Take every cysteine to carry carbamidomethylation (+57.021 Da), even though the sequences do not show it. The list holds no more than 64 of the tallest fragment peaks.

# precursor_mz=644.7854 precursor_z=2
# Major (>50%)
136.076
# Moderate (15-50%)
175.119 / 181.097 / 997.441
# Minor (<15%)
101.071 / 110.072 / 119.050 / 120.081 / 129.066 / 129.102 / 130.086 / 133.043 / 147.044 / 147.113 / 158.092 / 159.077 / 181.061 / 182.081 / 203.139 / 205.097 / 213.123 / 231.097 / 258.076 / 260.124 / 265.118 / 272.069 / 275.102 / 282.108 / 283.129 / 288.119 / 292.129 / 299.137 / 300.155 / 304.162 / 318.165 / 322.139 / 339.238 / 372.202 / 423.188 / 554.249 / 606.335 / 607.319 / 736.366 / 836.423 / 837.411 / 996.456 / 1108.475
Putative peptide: YQCTEGFVQ(+0.98)R
Estimated confidence: 0.99
Monoisotopic mass: 1287.5554 Da
Mass error: +0.7 ppm
Matched intensity: 63%
Bond coverage: 6 of 9
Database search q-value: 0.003
Species: Equus caballus
Neutral mass: 1287.556 Da
Fragment matches: 175.119 = y(1) | 304.162 = y(2) | 607.319 = y(5) | 736.366 = y(6) | 837.411 = y(7) | 997.441 = y(8) | 292.129 = b(2) | 158.092 = y(1)-NH3 | 1108.475 = y(9)-NH3 | 554.249 = y(9)-H2O^2 | 275.102 = b(2)-NH3 | 205.097 = int(GF) | 231.097 = int(TE) | 288.119 = int(TEG) | 101.071 = immonium Q | 120.081 = immonium F | 133.043 = immonium C(cam) | 136.076 = immonium Y

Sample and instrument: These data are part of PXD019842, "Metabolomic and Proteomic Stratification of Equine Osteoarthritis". The sample was obtained from Equus caballus. Experimental condition: material: synovial fluid; extract: ProteoMiner depleted. Enzyme: trypsin. Mass spectrometer: Q Exactive.